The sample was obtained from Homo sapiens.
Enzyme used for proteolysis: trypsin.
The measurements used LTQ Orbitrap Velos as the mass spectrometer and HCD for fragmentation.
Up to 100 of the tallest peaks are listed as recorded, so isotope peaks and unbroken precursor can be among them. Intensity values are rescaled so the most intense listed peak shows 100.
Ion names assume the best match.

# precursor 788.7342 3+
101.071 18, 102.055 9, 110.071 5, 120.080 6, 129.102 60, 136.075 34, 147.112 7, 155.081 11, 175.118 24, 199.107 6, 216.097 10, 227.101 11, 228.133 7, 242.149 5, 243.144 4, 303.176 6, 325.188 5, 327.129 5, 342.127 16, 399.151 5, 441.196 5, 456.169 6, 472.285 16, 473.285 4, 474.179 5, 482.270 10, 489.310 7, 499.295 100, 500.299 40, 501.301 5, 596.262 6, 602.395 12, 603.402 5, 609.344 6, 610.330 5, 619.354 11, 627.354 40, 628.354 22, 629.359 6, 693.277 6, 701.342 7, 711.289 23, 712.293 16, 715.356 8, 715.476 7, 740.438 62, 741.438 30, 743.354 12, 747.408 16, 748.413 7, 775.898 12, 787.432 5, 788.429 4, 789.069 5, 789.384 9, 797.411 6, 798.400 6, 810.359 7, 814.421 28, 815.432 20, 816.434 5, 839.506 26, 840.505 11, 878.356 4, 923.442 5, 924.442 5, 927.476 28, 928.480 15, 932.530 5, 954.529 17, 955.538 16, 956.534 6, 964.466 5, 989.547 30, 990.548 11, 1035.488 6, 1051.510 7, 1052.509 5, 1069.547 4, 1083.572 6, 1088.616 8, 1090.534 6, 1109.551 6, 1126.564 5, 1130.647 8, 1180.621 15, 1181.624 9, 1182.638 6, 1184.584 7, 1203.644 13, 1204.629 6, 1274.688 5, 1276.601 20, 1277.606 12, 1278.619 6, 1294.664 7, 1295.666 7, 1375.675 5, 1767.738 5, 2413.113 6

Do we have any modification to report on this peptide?
No modification to report.

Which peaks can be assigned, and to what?
175.118 = y1 +R | 472.285 = y4 +PVT | 619.354 = y5 +F | 747.408 = y6 +Q | 932.530 = y8 +GK | 989.547 = y9 +G | 1088.616 = y10 +V | 1203.644 = y11 +D | 1274.688 = y12 +A | 136.075 = b2^2 +NR | 743.354 = b6 | 927.476 = b8 +AL | 1090.534 = b9 +Y | 1276.601 = b11 +AD | 1375.675 = b12 +V | 228.133 = y4-17^2 | 715.356 = a6 | 243.144 = GGK internal | 101.071 = Q immonium | 120.080 = F immonium | 473.285 = y4 13C | 748.413 = y6 13C | 928.480 = b8 13C | 990.548 = y9 13C | 1204.629 = y11 13C | 1277.606 = b11 13C | 1278.619 = b11 13C2

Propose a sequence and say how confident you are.
NRVQNMALYADVGGKQFPVTR 0.90